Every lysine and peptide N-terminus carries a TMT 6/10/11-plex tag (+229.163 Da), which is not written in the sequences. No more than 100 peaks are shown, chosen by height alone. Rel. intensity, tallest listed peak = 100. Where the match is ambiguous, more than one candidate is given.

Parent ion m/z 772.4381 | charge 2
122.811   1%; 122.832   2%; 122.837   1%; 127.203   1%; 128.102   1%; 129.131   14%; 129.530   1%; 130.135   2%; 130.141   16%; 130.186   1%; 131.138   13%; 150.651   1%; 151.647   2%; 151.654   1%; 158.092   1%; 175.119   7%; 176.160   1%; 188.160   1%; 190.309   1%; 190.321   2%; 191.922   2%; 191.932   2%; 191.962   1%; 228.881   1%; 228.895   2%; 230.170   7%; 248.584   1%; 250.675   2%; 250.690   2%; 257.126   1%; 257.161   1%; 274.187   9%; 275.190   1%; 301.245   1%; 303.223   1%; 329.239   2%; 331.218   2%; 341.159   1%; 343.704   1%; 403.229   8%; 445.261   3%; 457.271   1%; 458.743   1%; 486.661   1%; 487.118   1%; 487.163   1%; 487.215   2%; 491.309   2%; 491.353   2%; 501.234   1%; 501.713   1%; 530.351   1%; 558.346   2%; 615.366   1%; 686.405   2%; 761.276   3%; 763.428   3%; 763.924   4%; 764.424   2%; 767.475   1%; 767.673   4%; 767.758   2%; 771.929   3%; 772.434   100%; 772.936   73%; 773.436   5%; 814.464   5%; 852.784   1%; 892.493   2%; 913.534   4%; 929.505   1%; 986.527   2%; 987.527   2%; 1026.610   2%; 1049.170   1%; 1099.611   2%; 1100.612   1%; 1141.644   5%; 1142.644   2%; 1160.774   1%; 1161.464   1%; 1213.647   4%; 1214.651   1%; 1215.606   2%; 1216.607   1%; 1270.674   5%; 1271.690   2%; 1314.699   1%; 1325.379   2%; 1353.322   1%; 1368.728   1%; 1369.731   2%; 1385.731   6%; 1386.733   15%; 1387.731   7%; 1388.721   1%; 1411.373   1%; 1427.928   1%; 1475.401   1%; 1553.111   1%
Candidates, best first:
* TNLGAQVIDEVR (confident, 99%)
PTMs: only the fixed ones
Precursor error: +3.1 ppm
Explained intensity: 75%
Backbone bonds with an ion: 11 of 11
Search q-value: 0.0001
Measured neutral mass: 1542.862 Da
Order not fixed by the main ion series: none
Labelled peaks:
129.131: reporter ion
130.135: reporter ion
130.141: reporter ion
131.138: reporter ion
158.092: y(1)-NH3
175.119: y(1)
230.170: cleaved tag
257.126: int GAQ
257.161: y(2)-NH3
274.187: y(2)
275.190: y(2) iso1
303.223: a(1)
331.218: b(1)
403.229: y(3)
445.261: b(2)
501.234: y(4)-NH3
530.351: a(3)
558.346: b(3)
615.366: b(4)
686.405: b(5)
763.428: parent-H2O^2+
763.924: parent-NH3^2+
764.424: parent-NH3^2+ iso1
772.434: parent^2+
772.936: parent^2+ iso1
773.436: parent^2+ iso2
814.464: b(6)
913.534: b(7)
929.505: y(8)
986.527: y(9)
987.527: y(9) iso1
1026.610: b(8)
1099.611: y(10)
1100.612: y(10) iso1
1141.644: b(9)
1142.644: b(9) iso1
1213.647: y(11)
1214.651: y(11) iso1
1270.674: b(10)

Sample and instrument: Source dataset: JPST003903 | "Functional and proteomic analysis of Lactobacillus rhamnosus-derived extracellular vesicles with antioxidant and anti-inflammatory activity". Sample source (organism): Lacticaseibacillus rhamnosus. Vesicles lysed in 8 M urea, reduced with DTT, alkylated with iodoacetamide, trypsin digested, C18 desalted, TMT 6-plex labelled and pooled; nano-LC on PepMap C18 50 cm, 180 min gradient, Orbitrap Exploris 480. Sample conditions: strain: BS-Pro-8 (KCTC 15876BP); material: bacterial vesicles (extracellular vesicles and cell-derived vesicles, pooled); method: TMT 6-plex, nano-LC C18, Orbitrap Exploris 480; tmt channels: extracellular vesicles and cell-derived vesicles. Protein cleavage by trypsin. The peptide ions were fragmented by HCD.